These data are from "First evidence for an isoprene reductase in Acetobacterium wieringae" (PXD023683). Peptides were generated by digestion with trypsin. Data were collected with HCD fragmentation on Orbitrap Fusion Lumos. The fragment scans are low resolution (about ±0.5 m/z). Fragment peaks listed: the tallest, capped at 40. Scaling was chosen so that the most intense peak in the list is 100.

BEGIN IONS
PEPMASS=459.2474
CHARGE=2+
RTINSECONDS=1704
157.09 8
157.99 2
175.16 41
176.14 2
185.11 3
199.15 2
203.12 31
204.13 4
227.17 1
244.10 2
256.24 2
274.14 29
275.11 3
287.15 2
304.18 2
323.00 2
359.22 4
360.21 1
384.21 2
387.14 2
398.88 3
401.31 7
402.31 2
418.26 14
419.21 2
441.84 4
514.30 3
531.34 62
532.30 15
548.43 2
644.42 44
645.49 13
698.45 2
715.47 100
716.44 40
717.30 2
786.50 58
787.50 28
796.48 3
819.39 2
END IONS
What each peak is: 304.18 -> y(2) | 418.26 -> y(3) | 531.34 -> y(4) | 644.42 -> y(5) | 715.47 -> y(6) | 786.50 -> y(7) | 203.12 -> b(2) | 274.14 -> b(3) | 157.09 -> y(1)-H2O | 401.31 -> y(3)-NH3 | 514.30 -> y(4)-NH3 | 698.45 -> y(6)-NH3 | 185.11 -> b(2)-H2O | 256.24 -> b(3)-H2O | 359.22 -> a(4) | 175.16 -> y(1) or a(2) | 402.31 -> y(3)-NH3 13C | 419.21 -> y(3) 13C | 532.30 -> y(4) 13C | 645.49 -> y(5) 13C | 716.44 -> y(6) 13C | 787.50 -> y(7) 13C
Top candidate: MAAIINER
Confidence in the match: very strong
PTMs: none
Error: +0.2 ppm